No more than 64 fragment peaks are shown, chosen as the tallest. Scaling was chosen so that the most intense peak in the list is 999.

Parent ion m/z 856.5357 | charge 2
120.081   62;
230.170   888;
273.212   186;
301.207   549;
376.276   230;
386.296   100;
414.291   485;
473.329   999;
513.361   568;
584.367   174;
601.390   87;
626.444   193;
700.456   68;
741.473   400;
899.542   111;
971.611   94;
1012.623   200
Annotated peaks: 230.170: tag ion; 273.212: a1; 301.207: b1; 376.276: y1; 386.296: a2; 414.291: b2; 473.329: y2; 513.361: b3; 584.367: y3-NH3; 601.390: y3; 626.444: b4; 700.456: y4; 741.473: b5; 899.542: b7; 971.611: y7; 1012.623: b8
Candidate sequences:
#1 [TMT6plex]-ALVLN[Deamidated]GTLVQPK[TMT6plex], firm, 99%
PTMs: a TMT 6/10/11-plex tag on the N-terminus, deamidation on N5 and a TMT 6/10/11-plex tag on K12
Elemental formula: C73[13C]8H140N16[15N]2O21
Theoretical neutral mass: 1711.0650 Da
Precursor mass error: -4.7 ppm
Intensity explained: 99%
Cleavages seen: 10 of 11
Stretches of unproven order: G6-T7

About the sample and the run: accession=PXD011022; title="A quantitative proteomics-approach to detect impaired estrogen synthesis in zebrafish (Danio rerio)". Derived from Danio rerio. Sample conditions: material: testis; time: 21 days exposure. Enzymatic digestion was performed using trypsin. Run on Q Exactive.